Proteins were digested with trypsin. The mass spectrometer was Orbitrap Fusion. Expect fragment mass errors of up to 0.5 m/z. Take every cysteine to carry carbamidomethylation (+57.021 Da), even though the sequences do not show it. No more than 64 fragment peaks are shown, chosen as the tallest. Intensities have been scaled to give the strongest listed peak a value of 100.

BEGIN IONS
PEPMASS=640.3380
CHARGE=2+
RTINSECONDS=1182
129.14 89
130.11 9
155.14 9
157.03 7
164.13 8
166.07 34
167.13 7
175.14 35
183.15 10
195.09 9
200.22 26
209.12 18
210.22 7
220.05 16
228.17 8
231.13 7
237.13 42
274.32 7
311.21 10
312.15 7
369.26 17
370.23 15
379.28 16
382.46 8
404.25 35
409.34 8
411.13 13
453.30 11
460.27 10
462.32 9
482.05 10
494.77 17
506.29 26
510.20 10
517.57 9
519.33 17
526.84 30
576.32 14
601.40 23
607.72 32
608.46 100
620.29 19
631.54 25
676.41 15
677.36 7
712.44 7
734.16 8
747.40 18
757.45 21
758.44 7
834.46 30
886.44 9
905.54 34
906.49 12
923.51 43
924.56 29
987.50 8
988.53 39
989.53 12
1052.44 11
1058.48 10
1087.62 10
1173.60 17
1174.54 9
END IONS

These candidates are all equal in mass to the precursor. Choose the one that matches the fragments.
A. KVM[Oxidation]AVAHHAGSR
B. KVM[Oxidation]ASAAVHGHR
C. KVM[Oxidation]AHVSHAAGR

Which one? B, KVM[Oxidation]ASAAVHGHR. Match counts for b and y ions: 9 for A, 13 for B and 9 for C.

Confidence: firm
Ion assignments: 157.03 -> y1-H2O, 175.14 -> y1, 200.22 -> a2, 228.17 -> b2, 369.26 -> y3, 453.30 -> y9++, 506.29 -> y4, 526.84 -> y10++, 576.32 -> y11++ or a6, 631.54 -> parent-H2O++, 676.41 -> y6, 677.36 -> y6 13C, 747.40 -> y7, 757.45 -> b8-NH3, 758.44 -> b8-NH3 13C, 834.46 -> y8, 905.54 -> y9, 906.49 -> y9 13C, 1052.44 -> y10, 1087.62 -> b11-H2O